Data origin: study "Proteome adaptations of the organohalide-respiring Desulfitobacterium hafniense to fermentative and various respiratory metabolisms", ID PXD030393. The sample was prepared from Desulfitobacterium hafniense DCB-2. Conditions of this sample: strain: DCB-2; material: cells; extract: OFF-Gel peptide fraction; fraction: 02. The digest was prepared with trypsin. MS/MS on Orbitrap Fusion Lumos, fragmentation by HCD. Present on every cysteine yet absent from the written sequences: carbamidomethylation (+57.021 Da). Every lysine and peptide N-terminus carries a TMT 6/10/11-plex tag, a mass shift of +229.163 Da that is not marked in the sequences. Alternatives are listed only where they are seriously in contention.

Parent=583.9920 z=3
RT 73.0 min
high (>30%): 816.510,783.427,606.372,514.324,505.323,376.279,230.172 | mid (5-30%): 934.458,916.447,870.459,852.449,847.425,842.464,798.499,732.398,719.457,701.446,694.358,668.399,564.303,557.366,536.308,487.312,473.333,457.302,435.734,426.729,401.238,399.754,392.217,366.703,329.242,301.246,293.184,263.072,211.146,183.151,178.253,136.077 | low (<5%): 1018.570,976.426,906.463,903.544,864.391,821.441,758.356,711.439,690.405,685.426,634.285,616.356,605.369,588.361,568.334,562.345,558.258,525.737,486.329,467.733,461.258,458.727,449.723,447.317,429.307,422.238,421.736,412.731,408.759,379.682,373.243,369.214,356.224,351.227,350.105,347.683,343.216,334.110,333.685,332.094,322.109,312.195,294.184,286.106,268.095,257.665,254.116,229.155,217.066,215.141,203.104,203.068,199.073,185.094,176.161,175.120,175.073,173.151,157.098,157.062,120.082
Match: VQGAM(ox)DSPLTEK
Estimated confidence: 0.99
PTMs: oxidation on M5 | Formula: C69[13C]8H130N16[15N]2O25S | Matched intensity: 73% | Bonds covered: 10 of 11 | From protein: Phosphoglycerate mutase (Dhaf_2989, B8FYT9) | Protein positions: 20-31 | Organism: Desulfitobacterium hafniense | Precursor neutral mass: 1748.954 Da
Assignments: 606.372 (y3), 376.279 (y1), 816.510 (y5), 514.324 (b3), 505.323 (y2), 230.172 (whole tag), 783.427 (b6-CH4SO), 183.151 (int(PL-CO)), 719.457 (y4), 934.458 (b7), 847.425 (b6), 457.302 (b2), 329.242 (b1), 870.459 (b7-CH4SO), 732.398 (b5), 916.447 (b7-H2O), 263.072 (int(M(ox)D)), 211.146 (int(PL)), 301.246 (a1), 668.399 (b5-CH4SO), 701.446 (y4-H2O), 798.499 (y5-H2O), 399.754 (y5-H2O++), 487.312 (y2-H2O), 332.094 (int(M(ox)DS-H2O)), 906.463 (a7), 408.759 (y5++), 588.361 (y3-H2O), 312.195 (int(PLT)), 568.334 (b4-NH3), 175.073 (int(DS-CO)), 294.184 (int(PLT-H2O)), 203.068 (int(DS)), 429.307 (a2), 903.544 (y6), 185.094 (int(SP)), 215.141 (int(LT)), 350.105 (int(M(ox)DS)), 351.227 (y4-H2O++), 157.098 (int(SP-CO)), 334.110 (int(AM(ox)D)), 1018.570 (y7), 486.329 (a3)